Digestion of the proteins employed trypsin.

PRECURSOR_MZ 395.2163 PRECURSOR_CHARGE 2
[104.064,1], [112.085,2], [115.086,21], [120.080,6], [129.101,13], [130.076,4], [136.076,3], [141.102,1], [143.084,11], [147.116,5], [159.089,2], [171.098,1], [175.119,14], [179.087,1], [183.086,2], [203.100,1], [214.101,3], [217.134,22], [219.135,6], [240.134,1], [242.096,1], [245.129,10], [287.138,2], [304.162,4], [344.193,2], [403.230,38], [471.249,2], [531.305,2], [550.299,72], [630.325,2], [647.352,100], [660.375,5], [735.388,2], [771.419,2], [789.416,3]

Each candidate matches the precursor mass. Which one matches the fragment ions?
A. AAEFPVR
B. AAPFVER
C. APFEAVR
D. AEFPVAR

Pick B, AAPFVER. Matching b and y ions: 3 for A, 7 for B, 1 for C and 1 for D.

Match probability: 98%
Peaks accounted for: {"647.352": "y5+", "550.299": "y4+", "403.230": "y3+", "217.134": "int. PF-CO", "115.086": "a2+", "175.119": "y1+", "143.084": "b2+", "245.129": "int. PF", "120.080": "imm. F", "304.162": "y2+", "630.325": "y5-NH3+", "287.138": "y2-NH3+", "240.134": "b3+"}